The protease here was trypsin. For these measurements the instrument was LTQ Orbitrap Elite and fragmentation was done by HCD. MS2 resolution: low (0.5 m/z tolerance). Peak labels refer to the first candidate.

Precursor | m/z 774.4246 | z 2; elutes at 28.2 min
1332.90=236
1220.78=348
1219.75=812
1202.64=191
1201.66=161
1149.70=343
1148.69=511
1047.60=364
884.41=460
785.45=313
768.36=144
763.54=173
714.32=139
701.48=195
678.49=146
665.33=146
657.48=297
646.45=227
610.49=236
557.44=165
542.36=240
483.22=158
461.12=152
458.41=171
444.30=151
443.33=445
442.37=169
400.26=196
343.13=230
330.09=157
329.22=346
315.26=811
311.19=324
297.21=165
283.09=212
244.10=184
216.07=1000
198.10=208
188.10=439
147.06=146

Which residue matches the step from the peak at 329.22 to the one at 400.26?
Observed difference: 71.04. Matching residue: alanine (A). Residue mass: 71.04.

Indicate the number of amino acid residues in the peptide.
14 residues in total.

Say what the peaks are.
147.06: y1 +K
315.26: y3 +PA
443.33: y4 +K
542.36: y5 +V
657.48: y6 +D
785.45: y7 +Q
884.41: y8 +V
1047.60: y9 +Y
1148.69: y10 +T
1219.75: y11 +A
610.49: y11²⁺
1332.90: y12 +L
216.07: b2 +NT
329.22: b3 +L
400.26: b4 +A
763.54: b7 +TYV
701.48: b13²⁺
297.21: y3-H2O
1201.66: y11-H2O
1202.64: y11-NH3
198.10: b2-H2O
311.19: b3-H2O
483.22: b5-H2O
646.45: b6-H2O
188.10: a2
444.30: y4 isotope
1149.70: y10 isotope
1220.78: y11 isotope

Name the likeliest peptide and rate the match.
NTLATYVQDVKPAK
Confidence: 99%

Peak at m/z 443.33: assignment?
m/z 443.33 is due to y4, that is, the last 4 residues (KPAK), charge 1+.

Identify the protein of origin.
SLH domain-containing protein (Ccel_3398, B8I1Q1, Ruminiclostridium cellulolyticum), residues 753 to 766.